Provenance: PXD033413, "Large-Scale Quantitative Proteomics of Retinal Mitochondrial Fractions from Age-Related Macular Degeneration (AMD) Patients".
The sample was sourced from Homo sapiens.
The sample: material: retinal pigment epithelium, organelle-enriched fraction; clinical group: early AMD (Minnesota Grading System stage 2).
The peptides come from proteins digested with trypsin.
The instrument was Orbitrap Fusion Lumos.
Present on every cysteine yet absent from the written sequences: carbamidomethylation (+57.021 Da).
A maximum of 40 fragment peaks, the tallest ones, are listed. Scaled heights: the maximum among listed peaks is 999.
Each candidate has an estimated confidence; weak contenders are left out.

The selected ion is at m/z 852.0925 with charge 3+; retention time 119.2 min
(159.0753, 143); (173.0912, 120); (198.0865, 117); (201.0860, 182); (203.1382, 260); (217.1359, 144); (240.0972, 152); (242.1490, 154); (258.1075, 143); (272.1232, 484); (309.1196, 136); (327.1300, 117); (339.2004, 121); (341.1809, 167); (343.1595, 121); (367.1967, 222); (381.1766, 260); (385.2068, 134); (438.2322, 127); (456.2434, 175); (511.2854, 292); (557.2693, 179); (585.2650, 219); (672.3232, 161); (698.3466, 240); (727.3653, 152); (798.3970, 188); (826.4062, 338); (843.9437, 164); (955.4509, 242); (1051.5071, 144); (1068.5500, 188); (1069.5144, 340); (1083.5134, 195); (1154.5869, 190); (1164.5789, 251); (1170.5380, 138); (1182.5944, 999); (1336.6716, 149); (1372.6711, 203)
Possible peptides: {"EAALASEPDKGLPGPEGFLQEQSAI": 0.90}
Chemical formula: C112H176N28O40 | Precursor mass error: -1.6 ppm | Intensity explained: 65% | Backbone bonds with an ion: 9 of 24 | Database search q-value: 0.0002 | From protein: Transmembrane protein 98 (TMEM98, Q9Y2Y6) | Location: 202-226
Ion assignments: 203.1382 = y2, 1372.6711 = y13, 201.0860 = b2, 272.1232 = b3, 385.2068 = b4, 456.2434 = b5, 672.3232 = b7, 1069.5144 = b11, 1182.5944 = b12, 1336.6716 = b14, 367.1967 = b4-H2O, 438.2322 = b5-H2O, 1051.5071 = b11-H2O, 1164.5789 = b12-H2O, 173.0912 = a2, 159.0753 = int(AS), 240.0972 = int(QE-H2O), 242.1490 = int(LQ), 258.1075 = int(QE), 341.1809 = int(PDK), 381.1766 = int(PGPE), 511.2854 = int(PDKGL), 585.2650 = int(PGPEGF)